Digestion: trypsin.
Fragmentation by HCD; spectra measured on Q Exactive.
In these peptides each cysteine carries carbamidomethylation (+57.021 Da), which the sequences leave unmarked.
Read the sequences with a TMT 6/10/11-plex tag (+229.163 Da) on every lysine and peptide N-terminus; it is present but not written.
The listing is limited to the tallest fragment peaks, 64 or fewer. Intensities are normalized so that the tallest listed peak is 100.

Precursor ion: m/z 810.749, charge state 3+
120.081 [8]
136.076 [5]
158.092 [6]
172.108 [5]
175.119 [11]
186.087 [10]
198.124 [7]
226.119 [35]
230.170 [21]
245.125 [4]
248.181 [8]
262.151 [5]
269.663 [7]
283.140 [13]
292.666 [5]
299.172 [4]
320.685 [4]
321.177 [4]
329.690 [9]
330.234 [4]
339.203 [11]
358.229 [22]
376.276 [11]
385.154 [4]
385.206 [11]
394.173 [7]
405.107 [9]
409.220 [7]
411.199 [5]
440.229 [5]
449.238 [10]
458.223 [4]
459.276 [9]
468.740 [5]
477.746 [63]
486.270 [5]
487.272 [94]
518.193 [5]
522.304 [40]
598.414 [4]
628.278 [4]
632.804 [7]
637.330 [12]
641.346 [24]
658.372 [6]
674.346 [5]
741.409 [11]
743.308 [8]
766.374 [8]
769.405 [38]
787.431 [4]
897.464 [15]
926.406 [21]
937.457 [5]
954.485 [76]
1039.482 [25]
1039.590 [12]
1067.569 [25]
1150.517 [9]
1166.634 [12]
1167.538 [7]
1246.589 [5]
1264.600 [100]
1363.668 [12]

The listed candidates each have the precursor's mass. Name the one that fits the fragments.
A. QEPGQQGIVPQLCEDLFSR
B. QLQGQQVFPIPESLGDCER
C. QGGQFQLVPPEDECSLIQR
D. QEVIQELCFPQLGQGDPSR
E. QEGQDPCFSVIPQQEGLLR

A
How many b and y ions match? 20 for A, 2 for B, 3 for C, 4 for D and 3 for E.

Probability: 0.99
Fragment matches:
- 175.119: y1+
- 262.151: y2+
- 409.220: y3+
- 522.304: y4+
- 637.330: y5+
- 766.374: y6+
- 926.406: y7+
- 1039.482: y8+
- 1167.538: y9+
- 1264.600: y10+
- 632.804: y10++
- 1363.668: y11+
- 358.229: b1+
- 487.272: b2+
- 641.346: b4+
- 769.405: b5+
- 897.464: b6+
- 954.485: b7+
- 1067.569: b8+
- 1166.634: b9+
- 158.092: y1-NH3+
- 245.125: y2-NH3+
- 1150.517: y9-NH3+
- 1246.589: y10-H2O+
- 937.457: b7-NH3+
- 330.234: a1+
- 459.276: a2+
- 741.409: a5+
- 186.087: internal GQ
- 198.124: internal PQ-CO
- 226.119: internal PQ
- 283.140: internal PGQ
- 299.172: internal QGI
- 339.203: internal PQL
- 405.107: internal CED
- 411.199: internal PGQQ
- 518.193: internal LCED
- 628.278: internal PQLCE
- 743.308: internal PQLCED
- 120.081: F immonium
- 230.170: cleaved tag